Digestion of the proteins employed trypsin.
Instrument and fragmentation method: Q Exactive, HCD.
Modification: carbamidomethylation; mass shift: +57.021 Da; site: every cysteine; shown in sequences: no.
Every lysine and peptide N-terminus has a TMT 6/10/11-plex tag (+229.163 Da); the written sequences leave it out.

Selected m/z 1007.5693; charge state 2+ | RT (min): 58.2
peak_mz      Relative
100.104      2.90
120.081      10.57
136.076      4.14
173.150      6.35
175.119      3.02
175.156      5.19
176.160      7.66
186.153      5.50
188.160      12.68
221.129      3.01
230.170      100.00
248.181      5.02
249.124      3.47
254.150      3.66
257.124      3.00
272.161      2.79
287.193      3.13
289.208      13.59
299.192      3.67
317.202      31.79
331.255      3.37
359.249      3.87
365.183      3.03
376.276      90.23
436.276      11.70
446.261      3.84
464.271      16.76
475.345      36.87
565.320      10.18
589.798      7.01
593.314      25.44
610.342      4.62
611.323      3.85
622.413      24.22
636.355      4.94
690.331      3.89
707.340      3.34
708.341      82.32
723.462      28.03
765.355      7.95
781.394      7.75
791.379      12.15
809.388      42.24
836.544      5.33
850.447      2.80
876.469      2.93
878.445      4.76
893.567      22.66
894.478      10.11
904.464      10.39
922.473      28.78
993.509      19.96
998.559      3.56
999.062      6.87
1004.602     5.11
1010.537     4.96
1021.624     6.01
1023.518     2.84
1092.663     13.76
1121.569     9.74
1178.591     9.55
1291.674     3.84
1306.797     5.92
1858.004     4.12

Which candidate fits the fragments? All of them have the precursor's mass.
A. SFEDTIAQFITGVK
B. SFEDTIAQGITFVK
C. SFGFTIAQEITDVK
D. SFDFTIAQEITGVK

The answer is B. The b and y ion matches total 14 for A, 19 for B, 4 for C and 4 for D.

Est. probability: 0.99
Annotated peaks: 120.081 imm. F | 221.129 int(TF-CO) | 230.170 tag ion | 249.124 int(TF) | 254.150 int(GIT-H2O) | 257.124 int(AQG) | 272.161 int(GIT) | 289.208 a1 | 317.202 b1 | 359.249 y1-NH3 | 376.276 y1 | 436.276 a2 | 446.261 b2-H2O | 464.271 b2 | 475.345 y2 | 565.320 a3 | 593.314 b3 | 622.413 y3 | 690.331 b4-H2O | 708.341 b4 | 723.462 y4 | 781.394 a5 | 791.379 b5-H2O | 809.388 b5 | 836.544 y5 | 893.567 y6 | 894.478 a6 | 904.464 b6-H2O | 922.473 b6 | 993.509 b7 | 998.559 precursor-H2O++ | 999.062 precursor-NH3++ | 1004.602 y7-NH3 | 1021.624 y7 | 1092.663 y8 | 1121.569 b8 | 1178.591 b9 | 1291.674 b10 | 1306.797 y10